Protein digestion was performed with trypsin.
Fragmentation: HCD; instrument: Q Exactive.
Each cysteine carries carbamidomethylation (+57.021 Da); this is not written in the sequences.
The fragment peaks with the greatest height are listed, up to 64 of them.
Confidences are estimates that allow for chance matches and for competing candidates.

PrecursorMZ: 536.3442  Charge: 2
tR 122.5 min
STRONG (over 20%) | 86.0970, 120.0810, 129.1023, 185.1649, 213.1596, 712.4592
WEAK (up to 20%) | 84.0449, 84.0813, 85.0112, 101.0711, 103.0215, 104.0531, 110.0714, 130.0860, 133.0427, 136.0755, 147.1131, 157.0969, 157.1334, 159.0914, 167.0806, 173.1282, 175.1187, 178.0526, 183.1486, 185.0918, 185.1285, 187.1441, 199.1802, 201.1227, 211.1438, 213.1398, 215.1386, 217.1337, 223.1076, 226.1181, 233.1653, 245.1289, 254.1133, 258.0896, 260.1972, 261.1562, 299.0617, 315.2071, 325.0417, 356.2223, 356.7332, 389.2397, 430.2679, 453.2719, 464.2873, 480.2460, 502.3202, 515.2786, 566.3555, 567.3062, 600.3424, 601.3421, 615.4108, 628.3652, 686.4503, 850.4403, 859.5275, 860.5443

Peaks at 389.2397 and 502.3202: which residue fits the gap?
Gap: 113.0805 | Match: leucine or isoleucine (L/I) | Residue mass: 113.0841

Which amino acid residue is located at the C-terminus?
Lysine, K.

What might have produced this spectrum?
* VLFPILELK, probability 99%

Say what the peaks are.
ion	m/z
y1	147.1131
y2	260.1972
y3	389.2397
y4	502.3202
y5	615.4108
y6	712.4592
y6^2	356.7332
y7	859.5275
y7^2	430.2679
b2	213.1596
y1-H2O	129.1023
y1-NH3	130.0860
a2	185.1649
PI-CO internal	183.1486
PI internal	211.1438
FP-CO internal	217.1337
FP internal	245.1289
PILE internal	453.2719
PILEL internal	566.3555
immonium E-H2O	84.0449
immonium K-NH3	84.0813
immonium L/I	86.0970
immonium F	120.0810

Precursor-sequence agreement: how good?
Since the calculated m/z is 536.3443, the error works out to -0.1 ppm.

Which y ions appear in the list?
y1, y2, y3, y4, y5, y6 and y7.

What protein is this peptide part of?
Tyrosine--tRNA ligase (NEMVEDRAFT_v1g217910, A7SV20), residues 272 to 280.

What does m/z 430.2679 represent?
You are looking at y7^2 at m/z 430.2679, which corresponds to the last 7 residues (FPILELK), charge 2+.